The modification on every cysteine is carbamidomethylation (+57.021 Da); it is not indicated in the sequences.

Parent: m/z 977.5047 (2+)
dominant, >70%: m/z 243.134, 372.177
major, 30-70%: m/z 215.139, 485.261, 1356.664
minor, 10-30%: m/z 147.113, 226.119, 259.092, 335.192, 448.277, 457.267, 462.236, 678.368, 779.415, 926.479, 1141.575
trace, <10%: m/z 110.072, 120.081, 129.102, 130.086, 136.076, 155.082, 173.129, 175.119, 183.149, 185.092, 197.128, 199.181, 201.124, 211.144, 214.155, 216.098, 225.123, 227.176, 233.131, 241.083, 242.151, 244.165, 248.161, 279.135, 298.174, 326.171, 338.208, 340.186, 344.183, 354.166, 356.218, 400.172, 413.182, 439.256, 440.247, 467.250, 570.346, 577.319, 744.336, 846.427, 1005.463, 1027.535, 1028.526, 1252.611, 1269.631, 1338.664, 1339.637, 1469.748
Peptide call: LEELISQNTFTTEISTK 99%
Formula: C85H140N20O32; Calculated mass: 1952.9943 Da; Mass error: +0.3 ppm; Protein's organism: Spodoptera frugiperda; Measured neutral mass: 1952.995 Da; Order not shown by the fragments: L1-E2
Ions assigned: imm. F 120.081, y_1-H2O 129.102, y_1-NH3 130.086, y_1 147.113, int(IS-CO) 173.129, int(LI-CO) 199.181, int(IS) 201.124, a_2 215.139, int(SQ) 216.098, b_2-H2O 225.123, int(LI) 227.176, int(EE-H2O) 241.083, b_2 243.134, y_2 248.161, int(EE) 259.092, y_3 335.192, int(ELI-H2O) 338.208, a_3 344.183, b_3-H2O 354.166, int(ELI) 356.218, b_3 372.177, y_4 448.277, a_4 457.267, b_4-H2O 467.250, b_4 485.261, y_5 577.319, y_6 678.368, y_7 779.415, y_8 926.479, y_9 1027.535, b_9 1028.526, y_10 1141.575, y_11-NH3 1252.611, y_11 1269.631, y_12-H2O 1338.664, y_12-NH3 1339.637, y_12 1356.664, y_13 1469.748

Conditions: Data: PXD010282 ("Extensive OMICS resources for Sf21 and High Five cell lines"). Species listed for the study: Spodoptera frugiperda and Trichoplusia ni. Experimental condition: strain: Sf21; material: cells; extract: tryptic peptides, high pH reversed-phase prefractionated; method: MaxQuant Andromeda peak list, HCD FTMS. The proteins were cleaved with trypsin. The peak lists were processed by MaxQuant, which moves fragments of known charge to their 1+ m/z.